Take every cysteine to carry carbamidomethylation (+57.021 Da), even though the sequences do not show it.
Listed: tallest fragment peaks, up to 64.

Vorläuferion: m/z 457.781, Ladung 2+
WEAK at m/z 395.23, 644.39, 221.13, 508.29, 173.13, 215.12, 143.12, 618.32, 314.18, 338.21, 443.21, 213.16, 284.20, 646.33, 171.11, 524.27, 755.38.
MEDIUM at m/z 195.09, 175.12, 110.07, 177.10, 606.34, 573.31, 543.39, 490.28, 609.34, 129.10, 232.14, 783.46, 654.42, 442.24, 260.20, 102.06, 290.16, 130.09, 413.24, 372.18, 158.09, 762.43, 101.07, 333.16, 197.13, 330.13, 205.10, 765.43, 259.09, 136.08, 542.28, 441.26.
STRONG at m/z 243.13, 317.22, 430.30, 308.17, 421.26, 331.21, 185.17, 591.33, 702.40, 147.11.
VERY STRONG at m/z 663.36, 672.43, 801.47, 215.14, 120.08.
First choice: LEEILGLK
Match confidence: 99%
Alternative assignments: none found
Mods: none; Chemical formula: C42H75N9O13; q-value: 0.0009; Source protein: Lysine--tRNA ligase (Tb08.29O9.340, Q580G3); Position in protein: 389-396; Protein's organism: Trypanosoma brucei
What each peak is: 672.43 y_6; 801.47 y_7; 215.14 a_2; 243.13 b_2; 317.22 y_3; 430.30 y_4; 147.11 y_1; 543.39 y_5; 129.10 y_1-H2O; 783.46 y_7-H2O; 654.42 y_6-H2O; 260.20 y_2; 102.06 imm(E); 130.09 y_1-NH3; 413.24 int(EILG); 372.18 b_3; 284.20 int(ILG)

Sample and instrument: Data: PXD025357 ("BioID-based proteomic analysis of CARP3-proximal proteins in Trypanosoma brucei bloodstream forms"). The sample was taken from Trypanosoma brucei. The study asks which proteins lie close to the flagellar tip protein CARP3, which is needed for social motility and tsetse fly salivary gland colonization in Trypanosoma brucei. The sample was digested using trypsin. Instrument used: Q Exactive. The software merged each recognised isotope cluster into one peak at charge 1.